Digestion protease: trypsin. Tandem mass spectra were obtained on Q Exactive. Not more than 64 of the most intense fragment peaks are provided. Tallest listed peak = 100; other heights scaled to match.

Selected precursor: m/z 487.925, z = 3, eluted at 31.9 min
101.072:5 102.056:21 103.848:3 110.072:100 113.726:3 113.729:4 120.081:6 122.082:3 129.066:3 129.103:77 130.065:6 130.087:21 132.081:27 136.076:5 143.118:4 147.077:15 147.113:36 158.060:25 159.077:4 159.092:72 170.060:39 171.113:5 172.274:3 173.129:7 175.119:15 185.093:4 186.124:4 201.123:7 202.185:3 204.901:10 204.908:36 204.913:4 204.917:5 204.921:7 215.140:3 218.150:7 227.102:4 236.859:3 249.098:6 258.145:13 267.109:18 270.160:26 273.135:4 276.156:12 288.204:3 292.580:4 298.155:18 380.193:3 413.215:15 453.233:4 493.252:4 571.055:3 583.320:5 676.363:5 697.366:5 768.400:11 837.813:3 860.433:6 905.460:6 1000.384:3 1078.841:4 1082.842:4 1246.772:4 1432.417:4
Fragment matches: 147.11: y1 +K, 276.16: y2 +E, 413.22: y3 +H, 583.32: y5 +AV, 697.37: y6 +N, 768.40: y7 +A, 905.46: y8 +H, 453.23: y8++, 129.10: y1-H2O, 130.09: y1-NH3, 258.15: y2-H2O, 298.16: b2-NH3, 676.36: b5-H2O, 143.12: internal-AV-CO, 171.11: internal-AV, 249.10: internal-EH-H2O, 267.11: internal-EH, 380.19: internal-LEH, 102.06: immonium E, 110.07: immonium H, 159.09: immonium W
Peptide call: WKLEHANAVHEK
Estimated probability: 99%
Alternative assignments: nothing close
PTMs: none
Chemical formula: C66H100N20O18
Bonds covered: 7 of 11
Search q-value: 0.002
Neutral mass: 1460.753 Da
Order not fixed by the main ion series: W1-E4, A8-V9